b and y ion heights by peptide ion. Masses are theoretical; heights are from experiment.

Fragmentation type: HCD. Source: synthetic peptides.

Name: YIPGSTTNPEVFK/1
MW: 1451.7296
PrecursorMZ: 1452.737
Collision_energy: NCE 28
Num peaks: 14
393.2496 3 y(3)
619.3450 53 y(5)
720.3563 1 b(7)
733.3879 13 y(6)
834.3992 15 b(8)
931.4520 1 b(9)
935.4833 4 y(8)
1022.5153 3 y(9)
1060.4945 6 b(10)
1079.5367 3 y(10)
1159.5630 22 b(11)
1176.5895 100 y(11)
1289.6736 2 y(12)
1306.6313 6 b(12)

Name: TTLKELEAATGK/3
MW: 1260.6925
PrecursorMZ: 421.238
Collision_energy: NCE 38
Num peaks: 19
147.1128 44 y(1)
188.6132 1 y(4) 2+
203.1026 28 b(2)
204.1343 92 y(2)
224.1317 1 y(5) 2+
305.1819 100 y(3)
316.1867 2 b(3)
376.2191 48 y(4)
444.2816 4 b(4)
447.2562 49 y(5)
473.7638 9 y(9) 2+
530.3058 1 y(10) 2+
573.3243 15 b(5)
576.2988 17 y(6)
686.4083 4 b(6)
689.3828 14 y(7)
815.4509 1 b(7)
818.4254 20 y(8)
946.5204 5 y(9)

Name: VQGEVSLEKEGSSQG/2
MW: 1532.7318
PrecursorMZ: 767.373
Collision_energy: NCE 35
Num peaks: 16
204.0979 11 y(2)
228.1343 100 b(2)
285.1557 45 b(3)
291.1299 8 y(3)
378.1619 3 y(4)
414.1983 31 b(4)
435.1834 4 y(5)
564.2260 9 y(6)
692.3210 54 y(7)
821.3635 24 y(8)
934.4476 17 y(9)
1021.4796 38 y(10)
1099.5630 3 b(10)
1120.5481 17 y(11)
1249.5907 3 y(12)
1306.6121 22 y(13)

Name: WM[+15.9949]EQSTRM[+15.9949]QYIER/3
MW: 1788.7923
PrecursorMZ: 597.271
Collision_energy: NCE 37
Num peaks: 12
175.1190 100 y(1)
304.1616 14 y(2)
334.1220 10 b(2)
417.2456 15 y(3)
506.2556 12 y(7) 2+
556.7795 10 y(8) 2+
580.3090 27 y(4)
600.2955 17 y(9) 2+
664.3248 25 y(10) 2+
708.3675 17 y(5)
728.8461 58 y(11) 2+
802.3638 18 y(12) 2+

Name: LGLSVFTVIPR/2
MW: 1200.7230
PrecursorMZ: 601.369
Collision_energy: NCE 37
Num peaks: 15
171.1128 12 b(2)
175.1190 5 y(1)
272.1717 20 y(2)
284.1969 6 b(3)
293.1896 1 y(5) 2+
371.2289 8 b(4)
385.2558 8 y(3)
470.2973 1 b(5)
484.3242 10 y(4)
585.3719 28 y(5)
732.4403 100 y(6)
831.5087 23 y(7)
918.5407 35 y(8)
1031.6248 3 y(9)
1088.6462 7 y(10)

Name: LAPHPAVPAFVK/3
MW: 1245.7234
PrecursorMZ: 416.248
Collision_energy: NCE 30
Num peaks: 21
147.1128 15 y(1)
185.1284 25 b(2)
246.1812 8 y(2)
281.1734 13 y(5) 2+
294.1686 5 b(6) 2+
393.2496 7 y(3)
414.7525 14 y(8) 2+
419.2401 6 b(4)
464.2867 5 y(4)
483.2820 21 y(9) 2+
516.2929 1 b(5)
531.8083 5 y(10) 2+
561.3395 68 y(5)
567.3269 5 y(11) 2+
587.3300 7 b(6)
660.4079 7 y(6)
686.3984 5 b(7)
731.4450 9 y(7)
828.4978 100 y(8)
854.4883 2 b(9)
965.5567 2 y(9)